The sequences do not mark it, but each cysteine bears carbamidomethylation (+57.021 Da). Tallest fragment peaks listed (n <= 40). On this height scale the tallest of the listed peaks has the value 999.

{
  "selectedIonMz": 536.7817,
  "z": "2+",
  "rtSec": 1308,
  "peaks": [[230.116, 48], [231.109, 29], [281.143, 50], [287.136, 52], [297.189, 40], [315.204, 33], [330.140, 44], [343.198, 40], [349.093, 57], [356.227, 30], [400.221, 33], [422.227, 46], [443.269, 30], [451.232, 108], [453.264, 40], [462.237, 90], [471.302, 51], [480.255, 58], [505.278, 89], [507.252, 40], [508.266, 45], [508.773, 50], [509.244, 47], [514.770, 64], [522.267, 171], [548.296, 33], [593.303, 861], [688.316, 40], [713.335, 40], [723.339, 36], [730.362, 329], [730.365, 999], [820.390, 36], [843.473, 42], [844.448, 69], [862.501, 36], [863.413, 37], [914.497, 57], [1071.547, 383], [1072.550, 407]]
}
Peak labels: b3 230.12; y2-NH3 287.14; a4 315.20; b4 343.20; y7^2+ 422.23; y3 451.23; b5 480.26; y9^2+ 508.27; y4 522.27; y5 593.30; y6-NH3 713.34; y6 730.36; parent 1072.55
Top hit: GTAIHAAFER (99%)
Modifications: none
Theoretical neutral mass: 1071.5461 Da
Precursor error: +2.5 ppm
Matched intensity: 47%
Source protein: ATP-dependent nuclease subunit B AddB (addB, A0A0H3CC48)
Species: Caulobacter vibrioides
Observed mass: 1071.549 Da

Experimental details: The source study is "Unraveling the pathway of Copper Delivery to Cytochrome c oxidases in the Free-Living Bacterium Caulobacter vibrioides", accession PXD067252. The sample comes from Caulobacter vibrioides NA1000. The study examines how Caulobacter vibrioides delivers copper to its aa3-type and cbb3-type cytochrome c oxidases, including the roles of the FixI ATPase, the PccA chaperone, CtaG and the outer membrane receptor TccA. Label-free proteomics compared whole-cell proteomes of wild type and Cu-trafficking or oxidase mutants, and of cells grown aerobically or microaerobically in PYE medium. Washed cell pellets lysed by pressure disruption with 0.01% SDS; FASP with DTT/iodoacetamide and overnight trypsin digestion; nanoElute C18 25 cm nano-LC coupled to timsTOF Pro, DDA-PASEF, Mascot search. Sample details: strain: NA1000; material: whole cells. The peptides come from proteins digested with trypsin. Instrument = timsTOF Pro.